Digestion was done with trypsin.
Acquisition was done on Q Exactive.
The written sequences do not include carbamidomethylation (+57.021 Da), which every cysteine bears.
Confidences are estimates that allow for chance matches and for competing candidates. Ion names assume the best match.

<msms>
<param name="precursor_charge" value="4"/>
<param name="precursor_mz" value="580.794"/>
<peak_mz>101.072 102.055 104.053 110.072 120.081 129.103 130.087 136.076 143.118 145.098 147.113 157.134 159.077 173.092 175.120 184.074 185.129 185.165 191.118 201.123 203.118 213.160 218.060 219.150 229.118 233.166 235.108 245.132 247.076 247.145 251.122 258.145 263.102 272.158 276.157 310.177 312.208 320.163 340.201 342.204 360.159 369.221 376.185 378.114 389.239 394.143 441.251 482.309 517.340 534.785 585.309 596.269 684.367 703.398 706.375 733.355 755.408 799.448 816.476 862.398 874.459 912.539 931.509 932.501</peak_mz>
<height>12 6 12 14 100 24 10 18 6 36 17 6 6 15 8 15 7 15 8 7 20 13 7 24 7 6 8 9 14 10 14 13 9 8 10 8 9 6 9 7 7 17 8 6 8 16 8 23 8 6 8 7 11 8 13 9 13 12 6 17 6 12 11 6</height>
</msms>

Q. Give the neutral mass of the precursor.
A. Result 2319.147 Da; calc: (m/z − 1.00728) × 4.

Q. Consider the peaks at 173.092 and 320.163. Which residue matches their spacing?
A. A gap of 147.071 fits phenylalanine (F), residue mass 147.068.

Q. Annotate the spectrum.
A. 147.113 (y1); 276.157 (y2); 389.239 (y3); 517.340 (y4); 703.398 (y6); 816.476 (y7); 931.509 (y8); 534.785 (y9++); 585.309 (y10++); 706.375 (y12++); 173.092 (b2); 320.163 (b3); 129.103 (y1-H2O); 130.087 (y1-NH3); 258.145 (y2-H2O); 799.448 (y7-NH3); 145.098 (a2); 342.204 (internal VLE); 360.159 (internal DML); 378.114 (internal MDM); 394.143 (internal FMD); 102.055 (imm E); 104.053 (imm M); 110.072 (imm H); 120.081 (imm F)

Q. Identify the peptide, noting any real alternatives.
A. TAFMDMLVLETHDIADKLEK
Reliability: 0.99